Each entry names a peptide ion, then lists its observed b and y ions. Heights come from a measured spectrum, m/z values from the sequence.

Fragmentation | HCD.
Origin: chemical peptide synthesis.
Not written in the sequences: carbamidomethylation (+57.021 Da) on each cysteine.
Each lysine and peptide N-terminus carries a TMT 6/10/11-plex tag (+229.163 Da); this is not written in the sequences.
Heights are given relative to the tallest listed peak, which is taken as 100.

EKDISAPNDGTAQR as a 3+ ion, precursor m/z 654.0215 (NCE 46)
175.119[36%] y1;
303.178[5%] y2;
358.739[4%] b2^2;
359.213[13%] b1;
374.215[6%] y3;
416.252[100%] b3^2;
472.794[12%] b4^2;
475.262[3%] y4;
516.310[30%] b5^2;
532.284[80%] y5;
551.829[18%] b6^2;
647.311[7%] y6;
657.377[5%] b8^2;
714.890[5%] b9^2;
716.471[2%] b2;
743.401[2%] b10^2;
761.354[9%] y7;
831.498[16%] b3;
858.406[15%] y8;
929.444[5%] y9;
944.582[4%] b4;
1016.476[7%] y10;
1031.614[5%] b5;
1102.651[3%] b6;
1129.560[9%] y11;
1244.587[2%] y12

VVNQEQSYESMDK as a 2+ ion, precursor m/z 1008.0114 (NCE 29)
329.239[47%] b1;
376.276[100%] y1;
428.307[37%] b2;
491.303[13%] y2;
542.350[17%] b3;
622.343[8%] y3;
670.409[14%] b4;
709.375[27%] y4;
799.451[24%] b5;
838.418[13%] y5;
927.510[17%] b6;
1001.481[11%] y6;
1014.542[10%] b7;
1088.513[13%] y7;
1177.605[5%] b8;
1216.572[10%] y8;
1306.648[7%] b9;
1345.614[5%] y9;
1393.680[2%] b10;
1473.673[4%] y10;
1587.716[5%] y11;
1639.747[11%] b12;
1686.784[4%] y12

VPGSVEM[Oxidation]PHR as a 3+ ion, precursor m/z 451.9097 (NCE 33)
175.119[27%] y1;
205.119[14%] y3^2;
278.637[7%] y4^2;
312.178[7%] y2;
329.239[52%] b1;
343.158[5%] y5^2;
392.692[3%] y6^2;
409.231[90%] y3;
483.313[30%] b3;
513.245[2%] y9^2;
556.266[23%] y4;
570.345[100%] b4;
669.413[33%] b5;
685.309[32%] y5;
784.377[2%] y6;
798.456[19%] b6;
945.491[2%] b7

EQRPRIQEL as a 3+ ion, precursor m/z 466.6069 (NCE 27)
132.102[14%] y1;
322.190[21%] b3^2;
359.213[57%] b1;
505.309[7%] b6^2;
520.304[100%] y8^2;
755.441[7%] y6

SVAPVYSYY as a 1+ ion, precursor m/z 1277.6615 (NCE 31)
317.202[21%] b1;
345.145[4%] y2;
416.271[54%] b2;
487.308[100%] b3;
584.361[15%] b4;
595.240[2%] y4;
683.429[37%] b5;
791.361[5%] y6;
846.492[20%] b6;
862.398[2%] y7;
933.524[15%] b7;
1096.588[4%] b8

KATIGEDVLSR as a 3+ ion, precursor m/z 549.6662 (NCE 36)
175.119[20%] y1;
262.151[3%] y2;
294.218[8%] b1^2;
329.736[8%] b2^2;
375.235[3%] y3;
380.260[24%] b3^2;
436.802[12%] b4^2;
465.313[5%] b5^2;
474.303[34%] y4;
529.834[10%] b6^2;
587.348[100%] b7^2;
589.330[6%] y5;
636.882[29%] b8^2;
693.424[9%] b9^2;
718.373[1%] y6;
736.940[7%] b10^2;
775.394[10%] y7;
888.479[4%] y8;
989.526[3%] y9;
1060.563[4%] y10

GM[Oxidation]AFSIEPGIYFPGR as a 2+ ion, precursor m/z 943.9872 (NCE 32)
175.119[22%] y1;
287.192[11%] b1;
329.193[35%] y3;
434.227[8%] b2;
476.262[18%] y4;
505.264[8%] b3;
639.325[12%] y5;
652.333[12%] b4;
739.365[7%] b5;
809.430[7%] y7;
852.449[12%] b6;
906.483[100%] y8;
981.491[36%] b7;
1035.526[21%] y9;
1148.610[10%] y10;
1235.642[19%] y11;
1382.710[8%] y12;
1453.747[6%] y13

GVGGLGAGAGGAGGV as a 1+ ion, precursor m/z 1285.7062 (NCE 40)
118.086[3%] y1;
175.108[4%] y2;
232.129[4%] y3;
287.192[89%] b1;
303.166[2%] y4;
360.188[1%] y5;
386.260[46%] b2;
417.209[2%] y6;
443.282[51%] b3;
500.303[100%] b4;
613.387[38%] b5;
670.409[65%] b6;
741.446[28%] b7;
798.467[29%] b8;
869.504[9%] b9;
926.526[9%] b10;
983.547[7%] b11

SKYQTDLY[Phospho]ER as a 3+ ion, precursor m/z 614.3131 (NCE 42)
175.119[48%] y1;
304.162[4%] y2;
317.202[8%] b1;
337.734[10%] b2^2;
419.265[11%] b3^2;
483.295[14%] b4^2;
533.818[5%] b5^2;
547.191[6%] y3;
591.332[100%] b6^2;
647.874[18%] b7^2;
660.275[41%] y4;
674.460[2%] b2;
762.868[2%] y9^2;
769.389[3%] b8^2;
775.302[7%] y5;
833.910[11%] b9^2;
876.350[9%] y6;
1167.472[5%] y8;
1181.657[2%] b6

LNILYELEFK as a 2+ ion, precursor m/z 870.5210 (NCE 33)
343.254[77%] b1;
376.276[70%] y1;
457.297[87%] b2;
523.344[98%] y2;
570.381[96%] b3;
652.387[51%] y3;
683.465[100%] b4;
765.471[58%] y4;
846.529[56%] b5;
894.513[53%] y5;
975.571[67%] b6;
1057.577[77%] y6;
1088.655[31%] b7;
1170.661[62%] y7;
1217.698[40%] b8;
1283.745[13%] y8;
1364.766[12%] b9;
1397.788[36%] y9

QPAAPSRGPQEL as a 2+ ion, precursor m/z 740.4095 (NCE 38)
132.102[1%] y1;
358.229[100%] b1;
455.282[4%] b2;
469.274[7%] b7^2;
486.256[3%] y4;
497.785[3%] b8^2;
526.319[9%] b3;
543.277[3%] y5;
561.799[1%] y11^2;
597.356[23%] b4;
610.341[3%] b10^2;
674.862[8%] b11^2;
699.378[2%] y6;
781.441[3%] b6;
883.463[16%] y8;
954.500[8%] y9;
1025.537[6%] y10;
1122.590[93%] y11

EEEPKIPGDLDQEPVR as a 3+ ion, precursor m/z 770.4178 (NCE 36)
175.119[28%] y1;
359.213[15%] b1;
371.240[42%] y3;
488.255[21%] b2;
500.283[3%] y4;
536.308[65%] b5^2;
563.280[4%] y10^2;
592.850[83%] b6^2;
617.298[43%] b3;
628.341[75%] y5;
641.376[2%] b7^2;
669.887[5%] b8^2;
714.351[2%] b4;
727.401[57%] b9^2;
743.368[6%] y6;
783.943[7%] b10^2;
798.451[2%] y12^2;
841.456[63%] b11^2;
846.978[40%] y13^2;
856.452[47%] y7;
905.485[16%] b12^2;
911.499[9%] y14^2;
970.007[31%] b13^2;
971.479[4%] y8;
976.020[8%] y15^2;
1018.533[3%] b14^2;
1068.067[14%] b15^2;
1071.609[7%] b5;
1125.553[100%] y10;
1184.693[7%] b6;
1238.638[10%] y11;
1453.794[1%] b9;
1692.948[1%] y13

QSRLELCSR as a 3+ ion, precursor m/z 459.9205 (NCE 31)
175.119[67%] y1;
262.151[21%] y2;
268.136[11%] y4^2;
301.185[71%] b3^2;
357.727[10%] b4^2;
358.229[36%] b1;
389.200[6%] y6^2;
422.182[63%] y3;
422.248[92%] b5^2;
445.261[37%] b2;
467.250[7%] y7^2;
478.790[53%] b6^2;
510.766[22%] y8^2;
535.266[100%] y4;
558.805[72%] b7^2;
602.321[69%] b8^2;
664.308[69%] y5;
777.392[58%] y6